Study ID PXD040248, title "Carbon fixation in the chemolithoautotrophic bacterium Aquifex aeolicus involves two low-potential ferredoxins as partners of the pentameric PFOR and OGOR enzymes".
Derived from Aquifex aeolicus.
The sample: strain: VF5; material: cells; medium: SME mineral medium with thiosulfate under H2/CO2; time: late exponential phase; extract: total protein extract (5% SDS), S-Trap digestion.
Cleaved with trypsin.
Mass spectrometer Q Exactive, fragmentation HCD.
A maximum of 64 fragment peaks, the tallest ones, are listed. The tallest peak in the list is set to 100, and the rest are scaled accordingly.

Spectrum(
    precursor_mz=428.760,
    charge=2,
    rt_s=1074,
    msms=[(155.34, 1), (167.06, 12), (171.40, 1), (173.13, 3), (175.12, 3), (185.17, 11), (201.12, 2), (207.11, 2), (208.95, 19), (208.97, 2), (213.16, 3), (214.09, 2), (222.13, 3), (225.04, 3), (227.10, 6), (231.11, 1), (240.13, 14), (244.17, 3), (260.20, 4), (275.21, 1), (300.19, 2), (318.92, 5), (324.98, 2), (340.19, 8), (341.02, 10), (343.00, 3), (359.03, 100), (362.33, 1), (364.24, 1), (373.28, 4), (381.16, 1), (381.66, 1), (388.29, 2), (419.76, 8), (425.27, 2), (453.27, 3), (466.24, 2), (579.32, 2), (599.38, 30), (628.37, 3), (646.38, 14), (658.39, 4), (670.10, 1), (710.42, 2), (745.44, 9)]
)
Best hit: EKPEILK - good, 95%
PTMs: none; Chemical formula: C39H69N9O12; Share of listed intensity explained: 26%; Bond coverage: 5 of 6; Organism: Aquifex aeolicus; Precursor neutral mass: 855.505 Da; Stretches of unproven order: P3-E4
Fragment assignments: 240.13 (b2-H2O), 260.20 (y2), 300.19 (y5++), 340.19 (internal PEI), 364.24 (y6++), 373.28 (y3), 419.76 (p-H2O++), 453.27 (internal PEIL), 466.24 (b4-H2O), 579.32 (b5-H2O), 599.38 (y5), 710.42 (b6)